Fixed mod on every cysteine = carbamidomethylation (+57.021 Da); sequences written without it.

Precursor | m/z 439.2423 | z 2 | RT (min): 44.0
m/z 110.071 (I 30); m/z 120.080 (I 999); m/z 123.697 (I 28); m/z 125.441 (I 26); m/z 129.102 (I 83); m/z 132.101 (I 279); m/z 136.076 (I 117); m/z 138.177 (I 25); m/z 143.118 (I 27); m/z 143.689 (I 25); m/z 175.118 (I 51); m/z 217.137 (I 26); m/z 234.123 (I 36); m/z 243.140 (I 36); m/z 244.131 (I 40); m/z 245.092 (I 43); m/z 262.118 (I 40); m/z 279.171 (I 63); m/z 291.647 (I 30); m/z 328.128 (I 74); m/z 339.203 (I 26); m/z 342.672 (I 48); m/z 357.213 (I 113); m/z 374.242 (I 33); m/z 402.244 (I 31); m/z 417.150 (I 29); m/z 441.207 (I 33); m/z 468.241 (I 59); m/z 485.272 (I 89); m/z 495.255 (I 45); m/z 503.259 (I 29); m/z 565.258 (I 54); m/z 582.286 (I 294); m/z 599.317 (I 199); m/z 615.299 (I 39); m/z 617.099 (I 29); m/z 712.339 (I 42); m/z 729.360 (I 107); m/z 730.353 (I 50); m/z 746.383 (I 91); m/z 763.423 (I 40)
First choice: KDLQNFL
Chance of being right: 0.95
Formula: C40H64N10O12
Monoisotopic mass: 876.4705 Da
Mass error: -0.5 ppm
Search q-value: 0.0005
Source protein: Protein S100-A9 (S100A9, P06702)
Protein positions: 43-49
Organism: Homo sapiens
Assigned peaks: 132.101 -> y1 | 279.171 -> y2 | 244.131 -> b2 | 357.213 -> b3 | 485.272 -> b4 | 243.140 -> b4²⁺ | 599.317 -> b5 | 746.383 -> b6 | 503.259 -> y4-H2O | 339.203 -> b3-H2O | 468.241 -> b4-NH3 | 582.286 -> b5-NH3 | 291.647 -> b5-NH3²⁺ | 729.360 -> b6-NH3 | 234.123 -> int. NF-CO | 262.118 -> int. NF | 120.080 -> Imm-F

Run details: Sample source (organism): Homo sapiens. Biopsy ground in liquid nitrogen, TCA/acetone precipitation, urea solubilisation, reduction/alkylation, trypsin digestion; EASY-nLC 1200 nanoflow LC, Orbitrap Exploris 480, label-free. The sample: material: colon biopsy tissue; clinical group: severe ulcerative colitis; treatment: none (no infliximab history). Proteins were digested with trypsin. Fragmentation was carried out by HCD, with Orbitrap Exploris 480 as the instrument.